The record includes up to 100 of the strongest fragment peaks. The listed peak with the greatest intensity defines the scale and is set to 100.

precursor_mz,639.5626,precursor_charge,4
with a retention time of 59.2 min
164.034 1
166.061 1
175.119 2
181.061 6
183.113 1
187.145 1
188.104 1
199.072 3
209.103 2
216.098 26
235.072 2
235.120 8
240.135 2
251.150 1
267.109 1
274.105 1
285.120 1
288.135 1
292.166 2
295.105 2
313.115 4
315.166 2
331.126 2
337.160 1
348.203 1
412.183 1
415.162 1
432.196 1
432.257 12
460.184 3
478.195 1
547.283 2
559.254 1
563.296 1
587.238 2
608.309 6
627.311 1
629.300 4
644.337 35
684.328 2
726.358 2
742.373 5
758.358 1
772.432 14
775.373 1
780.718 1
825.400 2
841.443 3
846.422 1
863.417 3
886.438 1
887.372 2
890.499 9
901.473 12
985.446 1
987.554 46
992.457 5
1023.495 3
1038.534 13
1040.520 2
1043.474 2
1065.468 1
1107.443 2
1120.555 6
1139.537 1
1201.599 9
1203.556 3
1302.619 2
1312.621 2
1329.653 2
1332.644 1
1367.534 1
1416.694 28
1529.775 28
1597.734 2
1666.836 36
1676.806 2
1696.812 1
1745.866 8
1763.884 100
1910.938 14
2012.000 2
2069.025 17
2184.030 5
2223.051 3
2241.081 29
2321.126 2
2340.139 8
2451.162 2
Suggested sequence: SQVGDGTFPHLSQYHEKPDISGR (prob. 0.99)
Intensity explained: 74%; Backbone bonds with an ion: 20 of 22; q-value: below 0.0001; Protein match: Uncharacterized protein (g.11471, A0A1B6EPI9)
Ion assignments: 175.119 is y1; 188.104 is a2; 199.072 is b2-NH3; 216.098 is b2; 235.120 is PH internal; 251.150 is HL internal; 267.109 is HE internal; 274.105 is DGT internal; 315.166 is b3; 331.126 is GDGT internal; 348.203 is PHL internal; 432.257 is y4; 547.283 is y5; 563.296 is PHLSQ internal; 627.311 is y6-NH3; 644.337 is y6; 726.358 is PHLSQY internal; 772.432 is y7; 775.373 is b21^3; 780.718 is y21^3; 825.400 is y14-NH3^2; 901.473 is y8; 1038.534 is y9; 1201.599 is y10; 1312.621 is y11-NH3; 1329.653 is y11; 1416.694 is y12; 1529.775 is y13; 1666.836 is y14; 1745.866 is y15-H2O; 1763.884 is y15; 1910.938 is y16; 2012.000 is y17; 2069.025 is y18; 2184.030 is y19; 2223.051 is y20-H2O; 2241.081 is y20; 2340.139 is y21; 2451.162 is y22-NH3

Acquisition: The study traces how sperm conjugation evolved across arthropods and uses comparative proteomics of spermatostyles (sperm conjugate structures) from true bugs to test for molecular convergence with beetles. Spermatostyles pooled from several males were prepared in two replicate samples per species, each split into four gel slices. Experimental condition: organism: Cuerna striata; material: spermatostyles (pooled from several males); extract: SDS-PAGE gel slice, in-gel tryptic digest; fraction: gel slice 3. Proteins were digested with trypsin. Tandem mass spectra were obtained on Orbitrap Fusion Lumos.